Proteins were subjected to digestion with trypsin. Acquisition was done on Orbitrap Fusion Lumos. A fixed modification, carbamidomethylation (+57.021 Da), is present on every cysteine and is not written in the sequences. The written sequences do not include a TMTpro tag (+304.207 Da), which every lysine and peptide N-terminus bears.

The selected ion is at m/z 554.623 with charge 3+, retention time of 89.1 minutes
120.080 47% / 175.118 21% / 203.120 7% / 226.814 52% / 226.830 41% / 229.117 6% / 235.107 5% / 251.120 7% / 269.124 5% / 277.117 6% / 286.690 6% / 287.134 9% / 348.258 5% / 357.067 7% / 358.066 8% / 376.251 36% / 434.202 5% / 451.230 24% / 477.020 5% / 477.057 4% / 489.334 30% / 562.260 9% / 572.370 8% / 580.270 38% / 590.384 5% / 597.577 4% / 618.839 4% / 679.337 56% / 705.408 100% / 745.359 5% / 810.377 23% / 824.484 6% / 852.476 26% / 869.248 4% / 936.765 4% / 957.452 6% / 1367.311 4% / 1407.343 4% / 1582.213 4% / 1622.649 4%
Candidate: ALTDFMVEFER (almost certain, 99%)
Modifications: only the fixed ones
Formula: C69[13C]7H117N15[15N]2O22S
Monoisotopic mass: 1660.8455 Da
Intensity explained: 72%
Cleavages seen: 9 of 10
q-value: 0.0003
Measured neutral mass: 1660.847 Da
Order not fixed by the main ion series: F9-E10
Peak assignments: 120.080: F immonium | 175.118: y1 | 229.117: int VE | 277.117: int EF | 287.134: y2-17 | 348.258: a1 | 376.251: b1 | 434.202: y3-17 | 451.230: y3 | 489.334: b2 | 562.260: y4-18 | 572.370: b3-18 | 580.270: y4 | 590.384: b3 | 679.337: y5 | 705.408: b4 | 810.377: y6 | 824.484: a5 | 852.476: b5 | 957.452: y7